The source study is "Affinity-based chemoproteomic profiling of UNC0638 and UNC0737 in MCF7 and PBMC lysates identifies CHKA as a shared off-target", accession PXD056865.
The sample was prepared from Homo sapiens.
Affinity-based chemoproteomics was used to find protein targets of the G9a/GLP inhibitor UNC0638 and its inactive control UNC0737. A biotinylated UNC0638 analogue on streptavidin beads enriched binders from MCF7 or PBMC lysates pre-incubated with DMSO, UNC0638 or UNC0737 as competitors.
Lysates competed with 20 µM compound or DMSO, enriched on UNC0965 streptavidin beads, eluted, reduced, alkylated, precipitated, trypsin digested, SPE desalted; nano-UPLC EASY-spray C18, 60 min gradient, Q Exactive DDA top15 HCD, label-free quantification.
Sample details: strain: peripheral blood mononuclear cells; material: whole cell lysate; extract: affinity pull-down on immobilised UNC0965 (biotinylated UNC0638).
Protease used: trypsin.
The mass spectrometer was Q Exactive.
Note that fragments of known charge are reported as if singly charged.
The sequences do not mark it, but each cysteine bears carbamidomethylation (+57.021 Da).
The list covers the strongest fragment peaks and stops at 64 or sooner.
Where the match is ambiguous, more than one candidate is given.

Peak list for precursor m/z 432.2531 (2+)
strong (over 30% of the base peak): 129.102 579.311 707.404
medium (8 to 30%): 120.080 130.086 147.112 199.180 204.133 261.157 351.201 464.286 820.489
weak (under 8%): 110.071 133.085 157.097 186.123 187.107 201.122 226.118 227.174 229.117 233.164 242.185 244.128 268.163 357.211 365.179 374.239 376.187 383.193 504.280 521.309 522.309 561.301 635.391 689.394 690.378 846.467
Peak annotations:
147.112 y1 +K
204.133 y2 +G
351.201 y3 +F
464.286 y4 +L
579.311 y5 +D
707.404 y6 +K
157.097 b1 +(+43.01)-L
130.086 y1-NH3
186.123 y2-H2O
187.107 y2-NH3
561.301 y5-H2O
689.394 y6-H2O
690.378 y6-NH3
268.163 b2-NH3
383.193 b3-NH3
129.102 a1
201.122 DL-CO internal
229.117 DL internal
233.164 LF-CO internal
244.128 KD internal
261.157 LF internal
357.211 KDL internal
376.187 DLF internal
504.280 KDLF internal
120.080 immonium F
Rank 1: (+43.01)-LKDLFGK, very likely, 85% or other, long shot, 15%
Modified residues: carbamylation on the N-terminus | Theoretical neutral mass: 862.4913 Da | Explained intensity: 83% | Bonds covered: 6 of 6 | Precursor neutral mass: 862.492 Da | Order not fixed by the main ion series: none